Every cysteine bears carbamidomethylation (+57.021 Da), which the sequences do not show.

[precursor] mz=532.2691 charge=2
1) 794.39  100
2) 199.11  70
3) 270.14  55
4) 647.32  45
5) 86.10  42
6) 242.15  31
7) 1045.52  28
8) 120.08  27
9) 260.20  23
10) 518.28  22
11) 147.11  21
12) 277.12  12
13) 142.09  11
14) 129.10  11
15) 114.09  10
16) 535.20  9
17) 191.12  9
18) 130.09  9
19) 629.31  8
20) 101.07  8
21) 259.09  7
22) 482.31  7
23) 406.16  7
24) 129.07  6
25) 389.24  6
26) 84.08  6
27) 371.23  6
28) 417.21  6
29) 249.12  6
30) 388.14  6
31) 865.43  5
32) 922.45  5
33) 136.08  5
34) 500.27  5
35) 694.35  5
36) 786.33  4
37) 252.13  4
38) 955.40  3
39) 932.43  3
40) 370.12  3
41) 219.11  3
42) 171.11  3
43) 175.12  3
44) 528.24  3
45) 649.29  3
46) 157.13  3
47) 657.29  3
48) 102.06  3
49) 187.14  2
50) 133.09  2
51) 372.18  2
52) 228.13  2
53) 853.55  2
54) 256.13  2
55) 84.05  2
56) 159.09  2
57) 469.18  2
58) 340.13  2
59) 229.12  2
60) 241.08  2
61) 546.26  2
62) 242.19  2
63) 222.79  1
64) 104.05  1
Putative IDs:
1. (+27.99)-IGAFEEELK: very likely
Modified residues: formylation on the N-terminus
Precursor error: +0.3 ppm
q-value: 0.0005
Peak identities: Imm-E-H2O (84.05); Imm-K-NH3 (84.08); Imm-L/I (86.10); GA-CO internal (101.07); Imm-E (102.06); a1 (114.09); Imm-F (120.08); GA internal (129.07); y1-H2O (129.10); y1-NH3 (130.09); b1 (142.09); y1 (147.11); a2 (171.11); AF-CO internal (191.12); b2 (199.11); AF internal (219.11); EE-H2O internal (241.08); a3 (242.15); y2-H2O (242.19); FE-CO internal (249.12); b3-H2O (252.13); EE internal (259.09); y2 (260.20); b3 (270.14); FE internal (277.12); EEE-H2O internal (370.12); y3-H2O (371.23); EEL internal (372.18); EEE internal (388.14); y3 (389.24); FEE internal (406.16); b4 (417.21); y4-H2O (500.27); y4 (518.28); b5-H2O (528.24); FEEE internal (535.20); b5 (546.26); y5-H2O (629.31); y5 (647.32); b6-H2O (657.29); b7-H2O (786.33); y6 (794.39); y7 (865.43); y8 (922.45)

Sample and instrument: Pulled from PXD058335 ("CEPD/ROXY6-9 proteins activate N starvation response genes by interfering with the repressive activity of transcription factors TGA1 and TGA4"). Taxonomy: Arabidopsis thaliana. The sample: strain: Col-0; material: root; treatment: biotin 150 µM, 1 h; extract: streptavidin pull-down of biotinylated proteins. Protease used: trypsin. For these measurements the instrument was Q Exactive HF. Processing: isotope clusters collapsed and converted to charge 1; other peaks left as measured.